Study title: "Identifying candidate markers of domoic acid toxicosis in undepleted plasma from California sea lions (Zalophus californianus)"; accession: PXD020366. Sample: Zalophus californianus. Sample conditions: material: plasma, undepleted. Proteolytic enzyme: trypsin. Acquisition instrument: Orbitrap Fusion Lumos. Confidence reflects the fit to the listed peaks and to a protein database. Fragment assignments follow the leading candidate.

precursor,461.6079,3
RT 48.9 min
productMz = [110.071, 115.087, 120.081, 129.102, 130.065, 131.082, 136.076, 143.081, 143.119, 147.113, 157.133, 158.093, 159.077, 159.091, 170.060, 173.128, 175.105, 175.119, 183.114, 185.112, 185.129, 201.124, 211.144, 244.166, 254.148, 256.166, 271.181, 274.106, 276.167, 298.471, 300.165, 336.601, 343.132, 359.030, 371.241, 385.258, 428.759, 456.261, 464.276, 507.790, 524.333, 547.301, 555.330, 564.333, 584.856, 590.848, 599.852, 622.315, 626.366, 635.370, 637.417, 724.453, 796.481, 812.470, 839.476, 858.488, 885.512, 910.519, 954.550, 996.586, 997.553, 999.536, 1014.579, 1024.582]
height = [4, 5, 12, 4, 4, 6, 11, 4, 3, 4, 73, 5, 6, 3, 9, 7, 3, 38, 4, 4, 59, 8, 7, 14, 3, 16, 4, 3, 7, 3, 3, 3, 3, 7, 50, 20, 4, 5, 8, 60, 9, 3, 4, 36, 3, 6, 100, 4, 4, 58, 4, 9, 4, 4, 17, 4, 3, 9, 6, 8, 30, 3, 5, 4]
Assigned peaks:
175.119,y1 +R
385.258,y3 +PL
271.181,y4^2 +R
371.241,y6^2 +SL
428.759,y7^2 +D
464.276,y8^2 +A
1014.579,y9 +S
507.790,y9^2
564.333,y10^2 +L
599.852,y11^2 +A
635.370,y12^2 +A
185.129,b2 +LA
256.166,b3 +A
158.093,y1-NH3
524.333,y4-NH3
637.417,y5-NH3
724.453,y6-NH3
839.476,y7-NH3
910.519,y8-NH3
997.553,y9-NH3
555.330,y10-H2O^2
590.848,y11-H2O^2
626.366,y12-H2O^2
157.133,a2
115.087,internal-AA-CO
131.082,internal-SA-CO
143.081,internal-AA
159.077,internal-SA
173.128,internal-LS-CO
183.114,internal-LS-H2O
201.124,internal-LS
211.144,internal-PL
274.106,internal-SAD
Candidate peptides:
1. LAALSADSLRPLR | 0.99
Modified residues: none
Elemental formula: C60H107N19O18
Error: -1.6 ppm
Matched intensity: 81%
Bond coverage: 10 of 12
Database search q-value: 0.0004
Protein's organism: Zalophus californianus
Residues the ladder does not order: S8-L9, P11-L12